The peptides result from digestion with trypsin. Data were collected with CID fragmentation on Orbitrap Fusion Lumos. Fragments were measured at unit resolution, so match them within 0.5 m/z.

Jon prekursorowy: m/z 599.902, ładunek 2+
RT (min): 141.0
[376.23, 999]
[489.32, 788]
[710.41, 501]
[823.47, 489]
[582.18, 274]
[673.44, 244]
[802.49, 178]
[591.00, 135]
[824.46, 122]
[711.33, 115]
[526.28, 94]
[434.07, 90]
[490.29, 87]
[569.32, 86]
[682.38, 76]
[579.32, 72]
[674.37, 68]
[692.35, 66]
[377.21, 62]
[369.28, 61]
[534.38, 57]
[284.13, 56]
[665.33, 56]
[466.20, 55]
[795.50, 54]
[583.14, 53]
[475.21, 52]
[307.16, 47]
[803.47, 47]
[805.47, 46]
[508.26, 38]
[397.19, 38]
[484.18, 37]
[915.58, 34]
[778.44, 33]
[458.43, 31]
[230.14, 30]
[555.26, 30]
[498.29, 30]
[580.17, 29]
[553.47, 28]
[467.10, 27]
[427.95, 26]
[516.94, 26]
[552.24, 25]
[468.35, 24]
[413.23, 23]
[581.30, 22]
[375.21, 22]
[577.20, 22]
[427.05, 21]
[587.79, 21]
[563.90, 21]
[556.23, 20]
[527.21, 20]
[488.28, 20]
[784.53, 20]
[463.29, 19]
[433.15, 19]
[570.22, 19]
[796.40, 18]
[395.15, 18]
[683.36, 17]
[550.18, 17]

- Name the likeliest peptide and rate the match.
  1. LGLLEALLK[TMT6plex], 98%

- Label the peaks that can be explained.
  376.23 [y1 +K[TMT6plex]]; 489.32 [y2 +L]; 673.44 [y4 +AL]; 802.49 [y5 +E]; 915.58 [y6 +L]; 284.13 [b3 +LGL]; 397.19 [b4 +L]; 526.28 [b5 +E]; 710.41 [b7 +AL]; 823.47 [b8 +L]; 508.26 [b5-H2O]; 579.32 [b6-H2O]; 692.35 [b7-H2O]; 805.47 [b8-H2O]; 369.28 [a4]; 498.29 [a5]; 569.32 [a6]; 682.38 [a7]; 795.50 [a8]; 591.00 [parent-H2O++]; 377.21 [y1 13C]; 490.29 [y2 13C]; 527.21 [b5 13C]; 580.17 [b6-H2O 13C]; 674.37 [y4 13C]; 711.33 [b7 13C]; 803.47 [y5 13C]; 824.46 [b8 13C]